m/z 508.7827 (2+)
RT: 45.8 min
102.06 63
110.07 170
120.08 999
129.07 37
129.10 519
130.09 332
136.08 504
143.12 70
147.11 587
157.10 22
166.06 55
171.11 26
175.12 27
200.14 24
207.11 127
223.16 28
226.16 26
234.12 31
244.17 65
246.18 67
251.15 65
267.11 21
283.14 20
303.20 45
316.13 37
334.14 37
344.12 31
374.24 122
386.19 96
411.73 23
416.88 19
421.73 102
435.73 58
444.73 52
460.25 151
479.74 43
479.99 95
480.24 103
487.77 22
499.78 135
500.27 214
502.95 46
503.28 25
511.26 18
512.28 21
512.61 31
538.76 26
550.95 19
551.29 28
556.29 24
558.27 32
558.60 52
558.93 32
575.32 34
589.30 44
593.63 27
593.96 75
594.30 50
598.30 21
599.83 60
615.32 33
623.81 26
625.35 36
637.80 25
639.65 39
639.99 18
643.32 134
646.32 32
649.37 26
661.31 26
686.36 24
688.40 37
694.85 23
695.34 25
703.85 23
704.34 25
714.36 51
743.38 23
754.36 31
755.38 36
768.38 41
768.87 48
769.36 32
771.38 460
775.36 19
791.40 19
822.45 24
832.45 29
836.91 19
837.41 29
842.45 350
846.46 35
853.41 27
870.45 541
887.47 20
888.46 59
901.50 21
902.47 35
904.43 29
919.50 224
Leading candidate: PPRYEAGVK
P(correct): 0.99
PTMs: none
Chemical formula: C46H73N13O13
Monoisotopic mass: 1015.5451 Da
Precursor mass error: +5.7 ppm
Intensity explained: 57%
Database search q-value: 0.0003
Neutral mass: 1015.551 Da
Specificity: one end was not made by the enzyme
Order not shown by the fragments: R3-Y4
Interpreted peaks: 102.06 Imm-E | 129.07 int(AG) | 129.10 y1-H2O | 130.09 y1-NH3 | 136.08 Imm-Y | 147.11 y1 | 157.10 int(GV) | 246.18 y2 | 303.20 y3 | 374.24 y4 | 386.19 b7++ | 411.73 y7++ | 435.73 b8++ | 460.25 y8++ | 499.78 precursor-H2O++ | 500.27 precursor-NH3++ | 503.28 y5 | 643.32 b5 | 686.36 a6 | 714.36 b6 | 743.38 a7 | 754.36 b7-NH3 | 771.38 b7 | 822.45 y7 | 842.45 a8 | 853.41 b8-NH3 | 870.45 b8 | 902.47 y8-NH3 | 919.50 y8

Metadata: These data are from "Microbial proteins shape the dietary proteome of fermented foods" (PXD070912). Sample details: material: tempeh; extract: SDS lysate, S-Trap tryptic peptides. The enzyme used for digestion was trypsin. Acquisition details: instrument Orbitrap Exploris 480, fragmentation HCD.